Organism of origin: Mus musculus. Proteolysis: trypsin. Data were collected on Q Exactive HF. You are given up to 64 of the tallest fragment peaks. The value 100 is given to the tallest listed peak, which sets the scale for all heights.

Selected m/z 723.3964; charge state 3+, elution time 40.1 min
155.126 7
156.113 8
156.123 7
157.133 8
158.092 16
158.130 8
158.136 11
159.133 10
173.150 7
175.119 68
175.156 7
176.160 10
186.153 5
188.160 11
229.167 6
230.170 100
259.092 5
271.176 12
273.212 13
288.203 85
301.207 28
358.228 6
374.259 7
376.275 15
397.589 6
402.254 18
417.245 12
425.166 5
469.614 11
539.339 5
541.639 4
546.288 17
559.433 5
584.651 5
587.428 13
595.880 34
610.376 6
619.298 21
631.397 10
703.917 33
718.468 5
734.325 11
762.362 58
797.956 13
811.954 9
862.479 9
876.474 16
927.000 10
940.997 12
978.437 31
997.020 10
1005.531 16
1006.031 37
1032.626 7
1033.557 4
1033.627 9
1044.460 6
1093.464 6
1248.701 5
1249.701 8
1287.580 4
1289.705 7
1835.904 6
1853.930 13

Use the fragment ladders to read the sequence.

Precursor record: m/z 723.3964 | charge 3+ | neutral mass 2167.167 Da.

In the y series, reading runs from the C-terminus and begins at water plus a proton (19.018):
y1 175.119: +156.101 = R
y2 288.203: +113.084 = L/I
y3 417.245: +129.042 = E
y4 546.288: +129.043 = E
y6 762.362: +216.074 = a gap that may be D + T, or E + S (this step gives no order)
y8 978.437: +216.075 = a gap that may be D + T, or E + S (this step gives no order)
y9 1093.464: +115.027 = D
Intact peptide (MH+) less the final y ion: 1074.71 = a stretch of undetermined residues

b fragments, read from the N-terminus, starting with one proton (1.007):
b1 587.428: +586.421 = K(+229.16) with the terminal +229.16
b2 718.468: +131.040 = M

Given the precursor mass, the b ion at 718.468 and the y ion at 1093.464 break bonds that are 357.25 apart: K(+229.16)

That gives [TMT6plex]-K[TMT6plex]MK[TMT6plex]D<216.075><216.074>EELR; these steps do not settle the rest. Leu and Ile weigh the same, so both are written L.

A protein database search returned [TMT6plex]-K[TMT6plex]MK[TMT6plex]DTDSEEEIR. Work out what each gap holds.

- TD: calculated 216.075, observed 216.075
- SE: calculated 216.075, observed 216.074
Peptide mass: 2167.176 Da (calculated).

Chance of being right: 0.99
Peak annotations:
158.09	y1-NH3+
175.12	y1+
230.17	cleaved tag
259.09	int EE
271.18	y2-NH3+
288.20	y2+
417.25	y3+
546.29	y4+
559.43	a1+
587.43	b1+
595.88	b4++
703.92	b6++
718.47	b2+
762.36	y6+
811.95	b8++
876.47	b9++
941.00	b10++
978.44	y8+
1093.46	y9+